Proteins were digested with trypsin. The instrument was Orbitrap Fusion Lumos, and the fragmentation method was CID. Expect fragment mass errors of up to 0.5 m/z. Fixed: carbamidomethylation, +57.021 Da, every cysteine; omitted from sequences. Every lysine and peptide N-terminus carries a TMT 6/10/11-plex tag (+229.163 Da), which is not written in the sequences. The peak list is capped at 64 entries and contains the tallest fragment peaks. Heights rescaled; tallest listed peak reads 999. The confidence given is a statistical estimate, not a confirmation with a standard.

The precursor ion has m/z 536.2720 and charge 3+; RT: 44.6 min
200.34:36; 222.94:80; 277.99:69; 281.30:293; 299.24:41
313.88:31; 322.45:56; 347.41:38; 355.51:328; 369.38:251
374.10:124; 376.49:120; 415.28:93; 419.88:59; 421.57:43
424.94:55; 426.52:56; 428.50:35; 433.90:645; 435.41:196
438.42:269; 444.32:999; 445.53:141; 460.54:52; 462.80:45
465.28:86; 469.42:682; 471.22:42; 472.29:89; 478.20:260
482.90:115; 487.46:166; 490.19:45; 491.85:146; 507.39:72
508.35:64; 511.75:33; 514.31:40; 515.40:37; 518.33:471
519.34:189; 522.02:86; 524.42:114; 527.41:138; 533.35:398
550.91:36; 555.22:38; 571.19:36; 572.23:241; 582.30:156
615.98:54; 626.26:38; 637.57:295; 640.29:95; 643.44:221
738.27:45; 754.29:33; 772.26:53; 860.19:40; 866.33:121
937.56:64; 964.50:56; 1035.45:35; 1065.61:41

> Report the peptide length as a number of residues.
12 amino acid residues.

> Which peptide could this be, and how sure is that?
LEVS[Phospho]PEAQPTAR
Confidence: 99%

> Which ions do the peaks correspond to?
  347.41 y3
  444.32 y4
  222.94 y4^2
  572.23 y5
  643.44 y6
  322.45 y6^2
  435.41 y8^2
  472.29 b2
  738.27 b4
  964.50 b6
  482.90 b6^2
  1035.45 b7
  518.33 b7^2
  640.29 b4-H3PO4
  433.90 b6-H3PO4^2
  937.56 b7-H3PO4
  469.42 b7-H3PO4^2
  1065.61 b8-H3PO4
  533.35 b8-H3PO4^2
  582.30 b8^2 or b9-H3PO4^2

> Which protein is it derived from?
Rab11 family-interacting protein 1 (RAB11FIP1, Q6WKZ4), residues 542 to 553.

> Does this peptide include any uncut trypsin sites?
No.